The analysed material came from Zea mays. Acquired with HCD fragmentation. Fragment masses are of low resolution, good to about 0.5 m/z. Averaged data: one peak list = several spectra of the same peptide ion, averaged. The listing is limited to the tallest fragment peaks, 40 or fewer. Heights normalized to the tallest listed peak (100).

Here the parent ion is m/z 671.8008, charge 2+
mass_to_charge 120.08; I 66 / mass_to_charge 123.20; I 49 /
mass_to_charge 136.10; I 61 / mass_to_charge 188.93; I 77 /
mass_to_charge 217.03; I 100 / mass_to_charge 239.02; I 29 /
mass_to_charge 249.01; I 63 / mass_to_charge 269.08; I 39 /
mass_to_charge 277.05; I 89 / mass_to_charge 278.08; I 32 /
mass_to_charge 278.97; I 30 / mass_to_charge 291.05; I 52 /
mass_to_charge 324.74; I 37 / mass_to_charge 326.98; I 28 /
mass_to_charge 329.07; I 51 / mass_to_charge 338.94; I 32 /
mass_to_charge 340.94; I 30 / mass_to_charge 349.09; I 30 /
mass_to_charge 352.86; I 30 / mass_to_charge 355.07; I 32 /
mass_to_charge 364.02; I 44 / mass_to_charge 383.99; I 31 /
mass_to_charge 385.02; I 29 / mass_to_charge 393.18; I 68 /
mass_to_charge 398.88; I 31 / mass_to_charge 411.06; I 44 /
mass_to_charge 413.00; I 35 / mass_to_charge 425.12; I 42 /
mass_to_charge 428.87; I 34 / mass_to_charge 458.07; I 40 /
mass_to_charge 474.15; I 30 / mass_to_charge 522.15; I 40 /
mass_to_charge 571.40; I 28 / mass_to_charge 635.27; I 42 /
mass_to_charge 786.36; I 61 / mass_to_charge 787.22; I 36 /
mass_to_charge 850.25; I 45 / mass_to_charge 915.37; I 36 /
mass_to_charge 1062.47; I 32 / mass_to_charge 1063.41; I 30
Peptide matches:
* SEFESQLEAM(ox)R (very strong)
Cleavages seen: 6 of 10
Explained peaks:
mass_to_charge 120.08; I 66; id F immonium / mass_to_charge 123.20; I 49; id unknown /
mass_to_charge 136.10; I 61; id unknown / mass_to_charge 188.93; I 77; id a2 /
mass_to_charge 217.03; I 100; id b2 / mass_to_charge 239.02; I 29; id unknown /
mass_to_charge 249.01; I 63; id unknown / mass_to_charge 269.08; I 39; id unknown /
mass_to_charge 277.05; I 89; id unknown / mass_to_charge 278.08; I 32; id unknown /
mass_to_charge 278.97; I 30; id unknown / mass_to_charge 291.05; I 52; id unknown /
mass_to_charge 324.74; I 37; id unknown / mass_to_charge 326.98; I 28; id unknown /
mass_to_charge 329.07; I 51; id unknown / mass_to_charge 338.94; I 32; id unknown /
mass_to_charge 340.94; I 30; id unknown / mass_to_charge 349.09; I 30; id unknown /
mass_to_charge 352.86; I 30; id unknown / mass_to_charge 355.07; I 32; id unknown /
mass_to_charge 364.02; I 44; id b3 / mass_to_charge 383.99; I 31; id unknown /
mass_to_charge 385.02; I 29; id unknown / mass_to_charge 393.18; I 68; id y3 /
mass_to_charge 398.88; I 31; id unknown / mass_to_charge 411.06; I 44; id unknown /
mass_to_charge 413.00; I 35; id unknown / mass_to_charge 425.12; I 42; id unknown /
mass_to_charge 428.87; I 34; id unknown / mass_to_charge 458.07; I 40; id unknown /
mass_to_charge 474.15; I 30; id unknown / mass_to_charge 522.15; I 40; id y4 /
mass_to_charge 571.40; I 28; id unknown / mass_to_charge 635.27; I 42; id y5 /
mass_to_charge 786.36; I 61; id unknown / mass_to_charge 787.22; I 36; id unknown /
mass_to_charge 850.25; I 45; id y7 / mass_to_charge 915.37; I 36; id unknown /
mass_to_charge 1062.47; I 32; id unknown / mass_to_charge 1063.41; I 30; id unknown